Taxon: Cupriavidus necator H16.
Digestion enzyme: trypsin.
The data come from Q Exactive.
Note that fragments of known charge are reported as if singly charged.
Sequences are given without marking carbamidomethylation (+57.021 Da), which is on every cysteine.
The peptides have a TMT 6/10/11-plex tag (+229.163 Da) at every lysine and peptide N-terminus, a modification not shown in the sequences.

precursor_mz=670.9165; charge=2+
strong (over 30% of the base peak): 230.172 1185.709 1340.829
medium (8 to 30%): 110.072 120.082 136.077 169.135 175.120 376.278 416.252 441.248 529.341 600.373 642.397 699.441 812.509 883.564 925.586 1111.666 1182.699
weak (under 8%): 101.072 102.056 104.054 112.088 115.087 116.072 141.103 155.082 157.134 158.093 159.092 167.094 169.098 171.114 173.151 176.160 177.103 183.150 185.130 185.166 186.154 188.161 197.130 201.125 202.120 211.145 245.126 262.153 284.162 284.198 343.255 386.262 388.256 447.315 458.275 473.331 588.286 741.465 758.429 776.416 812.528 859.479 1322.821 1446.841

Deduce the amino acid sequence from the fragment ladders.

The precursor ion at m/z 670.9165 carries charge 2+, so its neutral mass is 1339.818 Da.

y-ion ladder, read starting at the C-terminus, from H2O plus a proton (19.018):
y1 175.120: +156.102 = R
y2 262.153: +87.033 = S
y4 458.275: +196.122 = a gap (could be P + V, in either order)
y6 642.397: +184.122 = a gap (could be A + L/I, in either order)
y7 741.465: +99.068 = V
y8 812.509: +71.044 = A
y9 925.586: +113.077 = L/I
From the final y ion to the full peptide (MH+): 415.24 = W with the terminal +229.16

b ladder from the N-terminus, baseline proton = 1.007:
b1 416.252: +415.245 = W with the terminal +229.16
b2 529.341: +113.089 = L/I
b3 600.373: +71.032 = A
b4 699.441: +99.068 = V
b5 812.528: +113.087 = L/I
b6 883.564: +71.036 = A

Reading, N- to C-terminus: WLAVLA[196.122 Da]SR (unresolved stretches are given as masses). L is written for L/I.

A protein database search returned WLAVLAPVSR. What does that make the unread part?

196.122 Da is PV, whose residues add up to 196.121.
Whole peptide: calculated 1339.818 Da, measured 1339.818.

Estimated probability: 0.99
Assignments: y1+ = 175.12 | y2+ = 262.15 | y4+ = 458.28 | y6+ = 642.40 | y7+ = 741.47 | y8+ = 812.51 | y9+ = 925.59 | b1+ = 416.25 | b2+ = 529.34 | b3+ = 600.37 | b4+ = 699.44 | b5+ = 812.53 | b6+ = 883.56 | y1-NH3+ = 158.09 | y2-NH3+ = 245.13 | y4-NH3+ = 441.25 | a1+ = 388.26 | precursor+ = 1340.83 | int PVS = 284.16 | int LAV = 284.20 | Imm-R-NH3 = 112.09 | Imm-W = 159.09 | intact tag = 230.17